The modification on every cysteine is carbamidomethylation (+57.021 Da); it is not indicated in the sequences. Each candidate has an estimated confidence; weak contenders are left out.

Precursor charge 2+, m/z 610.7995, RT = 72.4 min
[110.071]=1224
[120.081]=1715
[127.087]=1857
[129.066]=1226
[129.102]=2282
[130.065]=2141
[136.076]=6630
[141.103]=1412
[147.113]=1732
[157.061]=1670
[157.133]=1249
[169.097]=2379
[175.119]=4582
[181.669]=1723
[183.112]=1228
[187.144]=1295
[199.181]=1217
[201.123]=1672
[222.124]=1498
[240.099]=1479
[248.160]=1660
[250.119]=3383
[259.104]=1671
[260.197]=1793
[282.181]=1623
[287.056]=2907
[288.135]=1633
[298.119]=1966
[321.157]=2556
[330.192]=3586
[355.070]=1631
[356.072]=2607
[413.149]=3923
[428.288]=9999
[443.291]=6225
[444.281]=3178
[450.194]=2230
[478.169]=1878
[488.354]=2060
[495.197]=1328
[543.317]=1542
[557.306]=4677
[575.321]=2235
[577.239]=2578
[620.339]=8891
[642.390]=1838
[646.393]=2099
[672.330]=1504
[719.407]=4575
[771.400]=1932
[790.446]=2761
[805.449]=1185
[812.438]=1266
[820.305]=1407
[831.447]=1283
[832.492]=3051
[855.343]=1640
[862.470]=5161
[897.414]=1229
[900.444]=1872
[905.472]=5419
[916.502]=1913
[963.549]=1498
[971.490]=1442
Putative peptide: EWDAVSLTGSR 99%
Formula: C52H81N15O19
Bonds covered: 5 of 10
Order not fixed by the main ion series: E1-W2, S6-S10
Ions assigned: y1+ at 175.12; a2+ at 288.14; b2-H2O+ at 298.12; b3-H2O+ at 413.15; y6+ at 620.34; y7+ at 719.41; y8+ at 790.45; y9+ at 905.47

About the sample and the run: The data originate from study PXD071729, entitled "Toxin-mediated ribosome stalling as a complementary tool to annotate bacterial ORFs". Sample organism: Mycobacterium tuberculosis H37Rv. Protease: trypsin. For these measurements the instrument was Orbitrap Eclipse.